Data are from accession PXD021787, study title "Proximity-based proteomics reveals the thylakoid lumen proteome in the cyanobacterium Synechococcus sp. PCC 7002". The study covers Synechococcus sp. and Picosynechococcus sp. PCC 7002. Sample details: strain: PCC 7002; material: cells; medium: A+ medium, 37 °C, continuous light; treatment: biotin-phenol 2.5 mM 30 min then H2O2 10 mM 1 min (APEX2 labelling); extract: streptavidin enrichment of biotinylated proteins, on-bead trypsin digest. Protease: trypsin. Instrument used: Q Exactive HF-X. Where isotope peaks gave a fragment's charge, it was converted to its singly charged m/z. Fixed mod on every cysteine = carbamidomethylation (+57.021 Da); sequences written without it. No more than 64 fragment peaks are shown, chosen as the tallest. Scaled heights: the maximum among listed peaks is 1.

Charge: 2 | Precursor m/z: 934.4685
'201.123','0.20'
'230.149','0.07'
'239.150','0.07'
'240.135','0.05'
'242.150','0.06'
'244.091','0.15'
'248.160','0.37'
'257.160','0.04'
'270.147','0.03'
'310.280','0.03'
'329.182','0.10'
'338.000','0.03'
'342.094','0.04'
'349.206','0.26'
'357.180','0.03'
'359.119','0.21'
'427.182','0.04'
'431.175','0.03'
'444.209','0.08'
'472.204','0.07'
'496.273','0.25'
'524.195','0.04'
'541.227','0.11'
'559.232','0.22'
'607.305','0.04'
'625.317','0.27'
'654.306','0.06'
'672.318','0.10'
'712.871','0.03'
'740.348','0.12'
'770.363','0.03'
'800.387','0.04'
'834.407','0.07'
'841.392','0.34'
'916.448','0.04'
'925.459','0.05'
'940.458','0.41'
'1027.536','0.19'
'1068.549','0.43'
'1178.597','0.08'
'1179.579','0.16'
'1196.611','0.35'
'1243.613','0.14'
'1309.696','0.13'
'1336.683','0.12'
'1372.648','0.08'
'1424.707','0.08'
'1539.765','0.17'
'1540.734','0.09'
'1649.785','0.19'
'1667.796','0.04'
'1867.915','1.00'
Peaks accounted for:
1867.915	p
1068.549	y9
940.458	y8
248.160	y2
1196.611	y10
841.392	y7
625.317	y5
349.206	y3
496.273	y4
559.232	b5
359.119	QDD internal
201.123	b2
1649.785	y14-H2O
1027.536	b9
1539.765	y13
1179.579	y10-NH3
244.091	QD internal
1243.613	b11
1309.696	y11
740.348	y6
541.227	b5-H2O
672.318	b6
329.182	b3
1424.707	y12
1372.648	b12
444.209	b4
1178.597	y10-H2O
472.204	LQDD internal
834.407	y14++
230.149	y2-H2O
242.150	LQ internal
654.306	b6-H2O
925.459	p-H2O++
257.160	QK internal
607.305	y5-H2O
1667.796	y14
427.182	b4-NH3
800.387	b7
712.871	y12++
Plausible peptides:
* SLQDDIQKVTDEFTTK (0.99)
Modified residues: none
Theoretical neutral mass: 1866.9211 Da
Explained intensity: 91%
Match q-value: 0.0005
Measured neutral mass: 1866.922 Da